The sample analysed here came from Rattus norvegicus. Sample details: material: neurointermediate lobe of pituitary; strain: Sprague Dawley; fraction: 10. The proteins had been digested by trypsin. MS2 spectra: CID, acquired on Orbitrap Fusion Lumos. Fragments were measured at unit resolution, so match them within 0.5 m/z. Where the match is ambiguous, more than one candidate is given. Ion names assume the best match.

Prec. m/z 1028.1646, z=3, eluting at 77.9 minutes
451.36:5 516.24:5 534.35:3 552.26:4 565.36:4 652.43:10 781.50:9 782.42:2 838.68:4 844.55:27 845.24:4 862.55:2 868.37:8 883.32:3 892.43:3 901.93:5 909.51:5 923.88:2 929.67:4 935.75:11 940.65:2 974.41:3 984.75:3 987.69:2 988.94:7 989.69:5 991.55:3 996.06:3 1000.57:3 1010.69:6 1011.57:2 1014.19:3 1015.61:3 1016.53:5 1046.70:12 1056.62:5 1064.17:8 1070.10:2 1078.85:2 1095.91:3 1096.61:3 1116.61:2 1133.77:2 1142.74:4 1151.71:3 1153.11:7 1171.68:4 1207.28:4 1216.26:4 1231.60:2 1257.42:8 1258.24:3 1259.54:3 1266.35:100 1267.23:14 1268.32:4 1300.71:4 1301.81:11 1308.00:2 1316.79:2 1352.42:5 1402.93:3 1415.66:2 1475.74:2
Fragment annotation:
* 451.36 = y1
* 565.36 = y2
* 652.43 = y3
* 781.50 = y4
* 909.51 = y5
* 1056.62 = y6
* 1171.68 = y7
* 1300.71 = y8
* 1415.66 = y9
* 1046.70 = y12 2+
* 1153.11 = y14 2+
* 1266.35 = y16 2+
* 844.55 = y16 3+
* 1301.81 = y17 2+
* 868.37 = y17 3+
* 1352.42 = y18 2+
* 1402.93 = y19 2+
* 935.75 = y19 3+
* 552.26 = b5
* 892.43 = b8
* 991.55 = b9
* 1014.19 = b15 2+
* 1151.71 = b17 2+
* 1216.26 = b18 2+
* 1316.79 = b20 2+
* 1257.42 = y16-H2O 2+
* 534.35 = b5-H2O
* 782.42 = y4 isotope
Peptide candidates:
  MFTTAPENVDK[+304.2071]EDEDFQESNK[+304.2071], high, 99%
Molecular formula: C120[13C]14H206N28[15N]4O48S; Mass error: -0.5 ppm; Backbone bonds with an ion: 16 of 20; Source protein: Ceruloplasmin (Cp, P13635); Position in protein: 593-613; Protein's organism: Rattus norvegicus; Order taken from the database: M1-F2, P6-E7, D10-E12